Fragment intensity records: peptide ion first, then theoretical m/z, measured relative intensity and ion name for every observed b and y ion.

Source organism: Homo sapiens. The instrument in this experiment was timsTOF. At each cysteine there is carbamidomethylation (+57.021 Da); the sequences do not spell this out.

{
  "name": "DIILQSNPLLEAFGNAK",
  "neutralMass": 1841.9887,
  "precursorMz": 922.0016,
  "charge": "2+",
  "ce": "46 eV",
  "mz": [332.193, 342.202, 389.214, 455.286, 536.283, 583.345, 607.320, 670.377, 736.362, 784.420, 849.446, 994.557, 1059.583, 1173.626, 1260.658, 1388.717],
  "intensity": [27.0, 90.5, 55.5, 89.8, 68.6, 22.6, 54.7, 44.5, 40.1, 50.3, 46.7, 59.9, 44.5, 8.0, 74.5, 100.0],
  "ann": ["y3", "b3", "y4", "b4", "y5", "b5", "y6", "b6", "y7", "b7", "y8", "b9", "y10", "y11", "y12", "y13"]
}

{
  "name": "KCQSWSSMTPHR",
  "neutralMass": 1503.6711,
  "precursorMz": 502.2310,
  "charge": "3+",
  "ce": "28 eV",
  "mz": [409.231, 417.191, 504.223, 510.278, 641.319, 690.303, 728.351, 777.335, 815.383],
  "intensity": [6.2, 31.7, 28.3, 33.1, 59.3, 80.0, 100.0, 35.2, 61.4],
  "ann": ["y3", "b3", "b4", "y4", "y5", "b5", "y6", "b6", "y7"]
}

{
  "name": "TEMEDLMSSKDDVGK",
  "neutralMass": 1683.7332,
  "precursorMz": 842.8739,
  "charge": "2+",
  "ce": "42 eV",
  "mz": [231.098, 303.203, 362.138, 418.230, 491.181, 533.257, 606.208, 661.352, 719.292, 748.384, 835.416, 850.332, 937.364, 966.456, 1079.540, 1194.567, 1323.610, 1382.545, 1454.650],
  "intensity": [51.1, 35.3, 24.5, 93.5, 44.0, 22.8, 64.7, 31.5, 55.4, 19.0, 100.0, 51.1, 42.9, 58.7, 44.0, 53.8, 47.8, 26.1, 13.0],
  "ann": ["b2", "y3", "b3", "y4", "b4", "y5", "b5", "y6", "b6", "y7", "y8", "b7", "b8", "y9", "y10", "y11", "y12", "b12", "y13"]
}

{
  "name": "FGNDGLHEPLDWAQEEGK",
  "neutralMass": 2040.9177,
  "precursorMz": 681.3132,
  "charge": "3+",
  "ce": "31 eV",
  "mz": [424.201, 434.167, 462.219, 484.217, 586.783, 590.278, 598.273, 604.273, 661.315, 741.331, 804.886, 847.394, 855.381, 862.400, 870.374, 919.421, 919.903, 947.932, 948.413, 962.421, 1172.558, 1195.538],
  "intensity": [82.6, 51.0, 39.6, 79.2, 85.3, 35.6, 38.3, 26.9, 72.5, 39.6, 50.3, 45.6, 34.9, 8.7, 40.3, 27.5, 61.1, 68.5, 100.0, 34.9, 14.1, 35.6],
  "ann": ["y7^2", "b4", "y4", "b9^2", "y10^2", "y5", "b11^2", "b6", "y6", "b7", "y14^2", "y7", "b15^2", "y15^2", "b8", "y16^2", "b16^2", "y17^2", "b17^2", "y8", "y10", "b11"]
}

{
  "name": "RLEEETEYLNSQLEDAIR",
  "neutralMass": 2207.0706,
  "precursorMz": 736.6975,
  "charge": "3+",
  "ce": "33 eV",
  "mz": [474.267, 523.267, 525.741, 582.283, 603.310, 639.304, 657.320, 661.341, 682.820, 716.394, 725.862, 758.368, 803.391, 844.452, 887.411, 925.426, 931.484, 1045.527, 1050.474, 1158.611, 1163.558, 1277.601],
  "intensity": [44.7, 76.5, 79.5, 24.2, 100.0, 78.0, 50.8, 75.0, 87.1, 57.6, 48.5, 47.0, 67.4, 37.1, 32.6, 38.6, 38.6, 29.5, 37.1, 8.3, 6.8, 17.4],
  "ann": ["y4", "y9^2", "b8^2", "b9^2", "y5", "b10^2", "b5", "y11^2", "b11^2", "y6", "y12^2", "b6", "b13^2", "y7", "b7", "b15^2", "y8", "y9", "b8", "y10", "b9", "b10"]
}

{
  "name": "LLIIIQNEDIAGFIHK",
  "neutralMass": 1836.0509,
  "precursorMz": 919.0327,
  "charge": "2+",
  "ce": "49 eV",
  "mz": [227.175, 284.172, 340.259, 453.344, 601.346, 672.383, 900.494, 1236.720, 1271.638],
  "intensity": [100.0, 75.0, 94.4, 36.1, 69.4, 61.1, 87.5, 52.8, 69.4],
  "ann": ["b2", "y2", "b3", "b4", "y5", "y6", "y8", "b11", "y11"]
}

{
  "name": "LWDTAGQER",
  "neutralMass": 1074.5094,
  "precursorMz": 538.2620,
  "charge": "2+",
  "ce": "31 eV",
  "mz": [300.171, 304.162, 415.198, 432.220, 489.242, 516.245, 560.279, 661.326, 776.353, 962.433],
  "intensity": [59.3, 72.2, 39.5, 43.8, 59.3, 32.7, 78.4, 59.9, 100.0, 56.8],
  "ann": ["b2", "y2", "b3", "y3", "y4", "b4", "y5", "y6", "y7", "y8"]
}